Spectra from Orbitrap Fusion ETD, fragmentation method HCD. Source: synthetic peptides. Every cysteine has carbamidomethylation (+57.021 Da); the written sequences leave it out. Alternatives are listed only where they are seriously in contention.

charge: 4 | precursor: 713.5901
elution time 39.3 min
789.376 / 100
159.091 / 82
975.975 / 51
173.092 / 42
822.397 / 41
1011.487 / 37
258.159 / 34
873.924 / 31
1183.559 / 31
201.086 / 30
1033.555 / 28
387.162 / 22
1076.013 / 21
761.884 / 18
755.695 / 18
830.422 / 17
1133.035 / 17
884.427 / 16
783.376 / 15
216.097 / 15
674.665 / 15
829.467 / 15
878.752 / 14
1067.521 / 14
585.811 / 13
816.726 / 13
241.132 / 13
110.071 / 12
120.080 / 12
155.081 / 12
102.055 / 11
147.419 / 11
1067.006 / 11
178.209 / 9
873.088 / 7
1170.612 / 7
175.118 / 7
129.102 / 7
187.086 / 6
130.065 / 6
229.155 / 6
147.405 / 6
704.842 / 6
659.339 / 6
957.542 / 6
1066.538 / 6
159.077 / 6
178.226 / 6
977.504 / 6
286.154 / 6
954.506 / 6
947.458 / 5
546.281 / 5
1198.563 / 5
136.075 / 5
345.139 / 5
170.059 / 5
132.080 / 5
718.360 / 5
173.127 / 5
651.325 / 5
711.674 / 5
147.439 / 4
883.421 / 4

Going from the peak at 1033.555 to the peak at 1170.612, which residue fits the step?
It works out to 137.057, which fits histidine (H) (residue mass 137.059).

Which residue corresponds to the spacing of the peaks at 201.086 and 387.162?
The residue matching the gap of 186.076 is tryptophan (W), residue mass 186.079.

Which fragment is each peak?
175.118  y1 +R
546.281  y4 +NAW
829.467  y7 +GLL
1033.555  y9 +GF
1170.612  y10 +H
585.811  y10²⁺
718.360  y12²⁺ +HQ
761.884  y13²⁺ +S
830.422  y14²⁺ +H
873.924  y15²⁺ +S
947.458  y16²⁺ +F
975.975  y17²⁺ +G
1011.487  y18²⁺ +A
674.665  y18³⁺
1076.013  y19²⁺ +E
1133.035  y20²⁺ +N
755.695  y20³⁺
1183.559  y21²⁺ +T
789.376  y21³⁺
822.397  y22³⁺ +V
884.427  y23³⁺ +W
201.086  b2 +AE
387.162  b3 +W
1067.006  y19-H2O²⁺
173.092  a2
216.097  TN internal
258.159  WV-CO internal
286.154  WV internal
345.139  TNE internal
102.055  E immonium
110.071  H immonium
120.080  F immonium
159.091  W immonium
1067.521  y19-H2O²⁺ isotope

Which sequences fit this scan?
AEWVTNEAGFSHSHQHGFGLLNAWR, 0.99

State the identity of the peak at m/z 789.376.
Peak at m/z 789.376, assigned y21³⁺: the last 21 residues (TNEAGFSHSHQHGFGLLNAWR), charge 3+.